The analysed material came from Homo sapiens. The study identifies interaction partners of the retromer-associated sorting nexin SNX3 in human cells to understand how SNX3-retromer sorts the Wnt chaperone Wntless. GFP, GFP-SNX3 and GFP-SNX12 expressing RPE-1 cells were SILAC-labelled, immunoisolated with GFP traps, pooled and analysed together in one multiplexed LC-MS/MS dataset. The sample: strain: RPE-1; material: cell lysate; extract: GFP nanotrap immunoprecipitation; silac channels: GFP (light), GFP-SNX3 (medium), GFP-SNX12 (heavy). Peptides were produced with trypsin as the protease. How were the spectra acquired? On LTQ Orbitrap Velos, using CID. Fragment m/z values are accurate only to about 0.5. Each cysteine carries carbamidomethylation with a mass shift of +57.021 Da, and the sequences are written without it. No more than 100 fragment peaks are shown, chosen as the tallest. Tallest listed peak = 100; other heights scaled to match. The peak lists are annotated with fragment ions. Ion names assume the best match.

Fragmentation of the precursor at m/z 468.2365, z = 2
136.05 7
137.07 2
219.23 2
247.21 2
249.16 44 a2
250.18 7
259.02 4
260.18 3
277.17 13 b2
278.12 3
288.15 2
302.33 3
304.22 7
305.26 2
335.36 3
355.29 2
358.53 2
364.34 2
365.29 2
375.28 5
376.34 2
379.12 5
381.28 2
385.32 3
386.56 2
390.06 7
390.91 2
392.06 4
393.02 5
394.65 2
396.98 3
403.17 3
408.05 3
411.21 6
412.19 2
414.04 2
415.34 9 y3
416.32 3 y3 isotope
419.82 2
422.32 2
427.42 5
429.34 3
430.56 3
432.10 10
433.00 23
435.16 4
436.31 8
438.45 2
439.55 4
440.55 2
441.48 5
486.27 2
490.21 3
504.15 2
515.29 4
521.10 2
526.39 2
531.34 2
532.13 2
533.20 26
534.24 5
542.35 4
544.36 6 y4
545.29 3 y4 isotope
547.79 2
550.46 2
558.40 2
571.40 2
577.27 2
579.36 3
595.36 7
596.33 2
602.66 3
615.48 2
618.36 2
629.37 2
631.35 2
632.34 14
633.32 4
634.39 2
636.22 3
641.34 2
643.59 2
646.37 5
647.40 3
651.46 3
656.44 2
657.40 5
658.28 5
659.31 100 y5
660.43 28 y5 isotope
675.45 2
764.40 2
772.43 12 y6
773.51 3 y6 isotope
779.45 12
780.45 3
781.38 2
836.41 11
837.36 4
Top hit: YLDELM[Oxidation]K[Label:13C(6)15N(2)] (high)
Chemical formula: C35[13C]6H66N6[15N]2O14S
Calculated mass: 934.4561 Da
Share of listed intensity explained: 38%
Bonds covered: 4 of 6
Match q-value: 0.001
Source protein: Ras GTPase-activating-like protein IQGAP1 (IQGAP1, P46940)
Location: 497-503
Organism: Homo sapiens
Order taken from the database: L5-K7